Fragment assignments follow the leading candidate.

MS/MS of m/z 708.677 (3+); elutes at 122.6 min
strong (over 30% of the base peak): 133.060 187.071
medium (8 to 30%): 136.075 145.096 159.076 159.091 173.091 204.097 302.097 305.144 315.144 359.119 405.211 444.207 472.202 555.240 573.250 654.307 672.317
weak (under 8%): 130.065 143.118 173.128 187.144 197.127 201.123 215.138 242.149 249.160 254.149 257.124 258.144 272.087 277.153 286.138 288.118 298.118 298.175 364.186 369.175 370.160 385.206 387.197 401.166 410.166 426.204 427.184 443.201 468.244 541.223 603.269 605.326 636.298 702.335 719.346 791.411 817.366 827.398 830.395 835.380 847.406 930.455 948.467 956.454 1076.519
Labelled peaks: 133.060 = y1+, 204.097 = y2+, 305.144 = y3+, 187.071 = b2+, 302.097 = b3+, 359.119 = b4+, 472.202 = b5+, 573.250 = b6+, 672.317 = b7+, 835.380 = b8+, 948.467 = b9+, 1076.519 = b10+, 288.118 = y3-NH3+, 555.240 = b6-H2O+, 654.307 = b7-H2O+, 817.366 = b8-H2O+, 930.455 = b9-H2O+, 159.076 = a2+, 444.207 = a5+, 145.096 = internal TA-CO, 173.091 = internal TA, 173.128 = internal TV-CO, 187.144 = internal IT-CO, 197.127 = internal IT-H2O, 201.123 = internal TV, 215.138 = internal IT, 242.149 = internal LQ, 249.160 = internal YL-CO, 257.124 = internal QQ, 277.153 = internal YL, 286.138 = internal DGI, 315.144 = internal QW, 364.186 = internal TVY, 405.211 = internal YLQ, 443.201 = internal QWQ, 136.075 = Y immonium, 159.091 = W immonium
First choice: DADGITVYLQWQQSTLTAN
Assignment confidence: very high, 99%
Molecular formula: C93H142N24O33
Theoretical neutral mass: 2123.0171 Da
Bond coverage: 12 of 18
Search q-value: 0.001
Source protein: Uncharacterized protein (NVIE_016740, A0A060HS03)
Position in protein: 1140-1158
Taxon: Nitrososphaera viennensis

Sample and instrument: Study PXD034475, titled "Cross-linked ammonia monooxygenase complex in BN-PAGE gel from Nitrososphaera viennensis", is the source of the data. The origin of the sample is Nitrososphaera viennensis EN76. Recorded for this sample: strain: EN76; material: membrane protein complex (ammonia monooxygenase band); treatment: DSSO cross-linking; medium: freshwater medium with ammonium chloride and pyruvate, continuous culture; extract: DDM membrane extract, BN-PAGE band 7. The sample was digested using trypsin. Spectra from Q Exactive HF, fragmentation method HCD.